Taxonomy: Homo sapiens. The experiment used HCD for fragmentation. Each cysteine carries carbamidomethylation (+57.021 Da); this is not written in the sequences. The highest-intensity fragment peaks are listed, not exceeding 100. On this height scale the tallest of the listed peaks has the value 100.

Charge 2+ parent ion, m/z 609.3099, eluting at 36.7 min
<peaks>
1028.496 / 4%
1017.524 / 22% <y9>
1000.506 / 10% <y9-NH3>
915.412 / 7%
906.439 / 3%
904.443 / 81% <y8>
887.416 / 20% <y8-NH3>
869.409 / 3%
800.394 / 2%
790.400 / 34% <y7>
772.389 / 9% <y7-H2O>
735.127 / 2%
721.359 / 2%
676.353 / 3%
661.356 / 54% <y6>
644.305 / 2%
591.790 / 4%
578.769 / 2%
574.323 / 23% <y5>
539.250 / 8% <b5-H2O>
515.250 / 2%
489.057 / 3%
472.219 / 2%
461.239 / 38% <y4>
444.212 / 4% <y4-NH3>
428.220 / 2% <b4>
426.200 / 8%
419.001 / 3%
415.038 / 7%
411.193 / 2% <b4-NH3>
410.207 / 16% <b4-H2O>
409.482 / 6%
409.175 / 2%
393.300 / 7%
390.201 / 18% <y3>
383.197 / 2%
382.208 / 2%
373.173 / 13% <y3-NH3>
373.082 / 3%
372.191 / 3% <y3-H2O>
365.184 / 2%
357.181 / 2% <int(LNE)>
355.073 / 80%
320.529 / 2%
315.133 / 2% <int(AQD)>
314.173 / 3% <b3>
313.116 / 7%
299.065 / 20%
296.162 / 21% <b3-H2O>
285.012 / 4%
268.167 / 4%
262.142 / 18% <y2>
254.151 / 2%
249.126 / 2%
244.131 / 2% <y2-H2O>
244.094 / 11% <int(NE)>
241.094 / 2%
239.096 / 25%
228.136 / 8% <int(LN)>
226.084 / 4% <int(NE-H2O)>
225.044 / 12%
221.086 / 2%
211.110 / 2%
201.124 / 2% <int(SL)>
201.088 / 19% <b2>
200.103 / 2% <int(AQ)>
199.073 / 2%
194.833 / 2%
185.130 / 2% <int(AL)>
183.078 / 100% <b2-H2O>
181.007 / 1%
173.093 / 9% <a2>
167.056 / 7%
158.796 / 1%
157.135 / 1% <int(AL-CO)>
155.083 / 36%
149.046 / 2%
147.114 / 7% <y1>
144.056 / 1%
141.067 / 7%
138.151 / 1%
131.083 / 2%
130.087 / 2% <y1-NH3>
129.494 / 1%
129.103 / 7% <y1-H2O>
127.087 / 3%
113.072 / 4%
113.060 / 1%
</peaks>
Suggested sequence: [Acetyl]-SALNESLAQDK 0.99
Mods: acetylation on the N-terminus | Theoretical neutral mass: 1216.5935 Da | Explained intensity: 65% | Bonds covered: 9 of 10 | Order not fixed by the main ion series: S1-A2